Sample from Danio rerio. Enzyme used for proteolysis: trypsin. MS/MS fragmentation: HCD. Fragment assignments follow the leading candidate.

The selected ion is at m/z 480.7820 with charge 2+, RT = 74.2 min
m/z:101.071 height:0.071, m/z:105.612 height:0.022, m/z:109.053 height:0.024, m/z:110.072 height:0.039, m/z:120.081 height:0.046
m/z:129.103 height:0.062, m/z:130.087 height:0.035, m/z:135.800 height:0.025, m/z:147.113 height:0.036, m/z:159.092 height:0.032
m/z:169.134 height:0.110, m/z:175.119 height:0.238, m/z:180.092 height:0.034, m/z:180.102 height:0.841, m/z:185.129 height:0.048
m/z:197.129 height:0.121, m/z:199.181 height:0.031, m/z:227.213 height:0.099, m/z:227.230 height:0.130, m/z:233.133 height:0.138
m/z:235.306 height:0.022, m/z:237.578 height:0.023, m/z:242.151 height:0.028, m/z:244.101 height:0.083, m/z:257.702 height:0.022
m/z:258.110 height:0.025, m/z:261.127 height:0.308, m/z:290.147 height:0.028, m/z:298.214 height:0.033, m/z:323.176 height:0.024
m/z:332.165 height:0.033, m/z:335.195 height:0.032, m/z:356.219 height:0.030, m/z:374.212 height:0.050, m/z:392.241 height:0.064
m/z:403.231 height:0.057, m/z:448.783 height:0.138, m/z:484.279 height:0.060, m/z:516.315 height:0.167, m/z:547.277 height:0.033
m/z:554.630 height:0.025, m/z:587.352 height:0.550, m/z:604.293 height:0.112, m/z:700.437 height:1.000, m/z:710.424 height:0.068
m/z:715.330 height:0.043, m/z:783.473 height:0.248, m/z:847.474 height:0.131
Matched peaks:
175.119	y1
185.129	int IA
197.129	b2-CH4SO
233.133	a2
261.127	b2
290.147	y2
298.214	int IAL
332.165	int M(+15.99)IA
374.212	b3
403.231	y3
448.783	prec-CH4SO 2+
516.315	y4
587.352	y5
700.437	y6
783.473	y7-CH4SO
847.474	y7
Top hit: IM(+15.99)IALLDR
Assignment confidence: 99%
Molecular formula: C42H77N11O12S | Calculated monoisotopic mass: 959.5474 Da | Error: +2.1 ppm | Intensity explained: 58% | Bond coverage: 7 of 7 | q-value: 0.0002 | Source protein: Uncharacterized protein LOC449543 (gca, Q63ZW0) | Neutral mass: 959.549 Da | Stretches of unproven order: none